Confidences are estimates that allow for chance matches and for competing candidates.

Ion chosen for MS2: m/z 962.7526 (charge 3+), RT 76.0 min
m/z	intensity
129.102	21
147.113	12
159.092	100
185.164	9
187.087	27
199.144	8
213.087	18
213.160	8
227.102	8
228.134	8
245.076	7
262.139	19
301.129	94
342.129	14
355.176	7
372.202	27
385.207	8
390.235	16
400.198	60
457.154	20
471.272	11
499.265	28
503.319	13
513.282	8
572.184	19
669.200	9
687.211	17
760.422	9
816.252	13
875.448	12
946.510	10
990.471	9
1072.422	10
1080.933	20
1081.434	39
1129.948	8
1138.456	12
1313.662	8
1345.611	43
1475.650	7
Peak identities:
ion	m/z
y1 +K	147.113
y2 +D	262.139
y3 +K	390.235
y4 +I	503.319
y6 +QE	760.422
y7 +D	875.448
y8 +D	990.471
y11 +PEE	1345.611
y18(2+)	1080.933
b3 +GGW	301.129
b4 +V	400.198
b5 +V	499.265
y1-H2O	129.102
y6-NH3(2+)	372.202
y18-NH3(2+)	1072.422
a5	471.272
int. VI-CO	185.164
int. VV	199.144
int. PD	213.087
int. VI	213.160
int. EP	227.102
int. IN	228.134
int. DE	245.076
int. PDE	342.129
int. PDED	457.154
int. PDEDD	572.184
int. PDEDDD	687.211
imm(W)	159.092
y18(2+) iso1	1081.434
Putative peptide: GGWVVINPDEDDDEPEEDDQEIKDK
Probability: 0.99
PTMs: none | Elemental formula: C121H180N30O52 | Calculated mass: 2885.2363 Da | Error: -0.1 ppm | Bond coverage: 12 of 24 | Species: Homo sapiens

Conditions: Derived from Homo sapiens. Conditions of this sample: material: T lymphocyte nuclei; extract: TiO2 phosphopeptide enrichment; silac mix: resting vs IL-2 stimulated 5 min. Proteins were digested with trypsin. Fragmentation method: HCD.